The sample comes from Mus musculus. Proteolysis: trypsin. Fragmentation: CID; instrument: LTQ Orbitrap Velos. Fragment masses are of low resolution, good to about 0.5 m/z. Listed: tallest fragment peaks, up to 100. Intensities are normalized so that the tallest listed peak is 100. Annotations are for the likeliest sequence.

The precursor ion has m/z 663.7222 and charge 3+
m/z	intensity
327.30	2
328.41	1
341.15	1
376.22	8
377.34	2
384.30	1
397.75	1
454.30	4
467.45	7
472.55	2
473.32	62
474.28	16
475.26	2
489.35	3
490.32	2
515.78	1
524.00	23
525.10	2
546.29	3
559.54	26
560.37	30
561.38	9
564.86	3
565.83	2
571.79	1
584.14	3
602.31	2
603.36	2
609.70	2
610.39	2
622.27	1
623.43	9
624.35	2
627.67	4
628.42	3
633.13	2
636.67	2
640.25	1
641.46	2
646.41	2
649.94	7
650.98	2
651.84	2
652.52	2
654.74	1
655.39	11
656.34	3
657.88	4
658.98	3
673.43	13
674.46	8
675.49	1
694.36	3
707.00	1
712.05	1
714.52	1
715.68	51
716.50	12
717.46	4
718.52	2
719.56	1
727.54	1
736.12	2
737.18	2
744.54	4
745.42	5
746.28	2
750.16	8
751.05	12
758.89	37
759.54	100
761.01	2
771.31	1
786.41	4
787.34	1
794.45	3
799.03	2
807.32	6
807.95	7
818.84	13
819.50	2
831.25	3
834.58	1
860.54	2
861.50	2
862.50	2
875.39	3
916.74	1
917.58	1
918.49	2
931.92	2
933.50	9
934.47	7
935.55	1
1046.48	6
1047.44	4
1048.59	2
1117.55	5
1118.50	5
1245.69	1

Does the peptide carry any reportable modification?
Yes. On the peptide: a TMT 6/10/11-plex tag on the N-terminus and a TMT 6/10/11-plex tag on K14.

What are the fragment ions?
376.22 is y1 +K(tmt) | 473.32 is y2 +P | 560.37 is y3 +S | 673.43 is y4 +L | 744.54 is y5 +A | 786.41 is b5 | 933.50 is b6 +F | 1046.48 is b7 +L | 524.00 is b7++ | 1117.55 is b8 +A | 559.54 is b8++ | 623.43 is b9++ +Q | 715.68 is b11++ +AL | 758.89 is b12++ +S | 655.39 is y4-H2O | 377.34 is y1 M+1 | 474.28 is y2 M+1 | 561.38 is y3 M+1 | 656.34 is y4-H2O M+1 | 674.46 is y4 M+1 | 787.34 is b5 M+1 | 934.47 is b6 M+1 | 1047.44 is b7 M+1

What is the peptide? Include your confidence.
(tmt)-QELDAFLAQALSPK(tmt)
Conf.: 99%
Not ruled out: none